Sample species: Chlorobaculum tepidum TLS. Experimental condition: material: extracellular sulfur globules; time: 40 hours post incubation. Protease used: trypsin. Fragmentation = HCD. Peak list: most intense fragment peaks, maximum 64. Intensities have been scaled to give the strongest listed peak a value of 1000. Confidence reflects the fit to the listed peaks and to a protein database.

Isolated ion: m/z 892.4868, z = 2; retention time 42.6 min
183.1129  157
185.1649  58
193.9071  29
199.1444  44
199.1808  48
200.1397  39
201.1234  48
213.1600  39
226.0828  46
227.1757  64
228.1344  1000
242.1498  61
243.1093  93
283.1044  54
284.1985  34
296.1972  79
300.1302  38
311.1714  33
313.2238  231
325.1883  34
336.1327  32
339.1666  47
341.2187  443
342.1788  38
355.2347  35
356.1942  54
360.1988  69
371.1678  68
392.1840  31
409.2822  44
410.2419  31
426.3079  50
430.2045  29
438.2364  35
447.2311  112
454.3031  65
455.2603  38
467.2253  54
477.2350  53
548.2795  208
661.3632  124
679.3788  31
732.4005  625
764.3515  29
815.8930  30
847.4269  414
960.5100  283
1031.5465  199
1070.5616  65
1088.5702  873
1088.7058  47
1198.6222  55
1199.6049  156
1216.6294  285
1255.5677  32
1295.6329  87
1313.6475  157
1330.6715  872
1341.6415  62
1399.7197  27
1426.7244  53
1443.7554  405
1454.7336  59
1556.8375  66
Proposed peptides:
* GAVIINQGAIDALTSGQR: high, 99%
PTMs: none
Formula: C75H130N24O26
Mass error: +0.1 ppm
Explained intensity: 85%
Bonds covered: 13 of 17
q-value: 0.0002
Source protein: Glutamate 5-kinase (proB, Q8KCG4)
Species: Chlorobaculum tepidum
Measured neutral mass: 1782.959 Da
Fragment assignments:
ion	m/z
VI-CO internal	185.1649
II-CO internal	199.1808
a3	200.1397
VI internal	213.1600
II internal	227.1757
b3	228.1344
GAI internal	242.1498
NQ internal	243.1093
AVI internal	284.1985
NQG internal	300.1302
a4	313.2238
b4	341.2187
INQ internal	356.1942
y3	360.1988
NQGA internal	371.1678
a5	426.3079
y4-NH3	430.2045
y4	447.2311
b5	454.3031
y5	548.2795
y6	661.3632
b7-NH3	679.3788
y7	732.4005
y8	847.4269
y9	960.5100
y10	1031.5465
y11-H2O	1070.5616
y11	1088.5702
y12-H2O	1198.6222
y12-NH3	1199.6049
y12	1216.6294
y13-NH3	1313.6475
y13	1330.6715
y14-NH3	1426.7244
y14	1443.7554
y15	1556.8375